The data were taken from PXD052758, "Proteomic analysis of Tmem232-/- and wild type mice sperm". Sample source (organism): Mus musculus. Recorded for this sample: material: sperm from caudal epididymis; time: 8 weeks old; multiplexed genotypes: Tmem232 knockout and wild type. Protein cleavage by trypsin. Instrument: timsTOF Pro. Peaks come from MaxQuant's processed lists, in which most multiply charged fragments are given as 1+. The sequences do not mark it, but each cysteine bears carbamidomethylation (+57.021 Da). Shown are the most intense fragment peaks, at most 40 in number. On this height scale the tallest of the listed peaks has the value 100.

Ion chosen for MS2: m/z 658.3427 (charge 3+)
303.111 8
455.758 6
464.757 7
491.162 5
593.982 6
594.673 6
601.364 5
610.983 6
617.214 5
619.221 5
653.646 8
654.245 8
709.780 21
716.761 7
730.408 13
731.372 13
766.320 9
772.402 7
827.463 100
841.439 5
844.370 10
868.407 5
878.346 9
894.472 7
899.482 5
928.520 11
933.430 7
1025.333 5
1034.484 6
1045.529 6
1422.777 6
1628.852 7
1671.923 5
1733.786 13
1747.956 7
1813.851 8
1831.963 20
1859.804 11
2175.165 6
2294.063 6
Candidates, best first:
- AACIDKLCITPEELIAR: good
PTMs: only the fixed ones
Chemical formula: C84H145N23O27S2
Calculated monoisotopic mass: 1972.0122 Da
Bonds covered: 7 of 16
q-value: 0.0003
Organism: Mus musculus
Precursor neutral mass: 1972.006 Da
Residues whose order the peaks leave open: I4-L7, C8-I9, E13-R17
Peak assignments:
303.111 8 b3+
455.758 6 y8-H2O++
464.757 7 y8++
491.162 5 unknown
593.982 6 unknown
594.673 6 unknown
601.364 5 y5+
610.983 6 y15+++
617.214 5 unknown
619.221 5 unknown
653.646 8 unknown
654.245 8 unknown
709.780 21 unknown
716.761 7 unknown
730.408 13 y6+
731.372 13 unknown
766.320 9 unknown
772.402 7 b7+
827.463 100 y7+
841.439 5 unknown
844.370 10 unknown
868.407 5 unknown
878.346 9 unknown
894.472 7 unknown
899.482 5 unknown
928.520 11 y8+
933.430 7 unknown
1025.333 5 unknown
1034.484 6 unknown
1045.529 6 b9+
1422.777 6 unknown
1628.852 7 unknown
1671.923 5 unknown
1733.786 13 unknown
1747.956 7 unknown
1813.851 8 unknown
1831.963 20 unknown
1859.804 11 unknown
2175.165 6 unknown
2294.063 6 unknown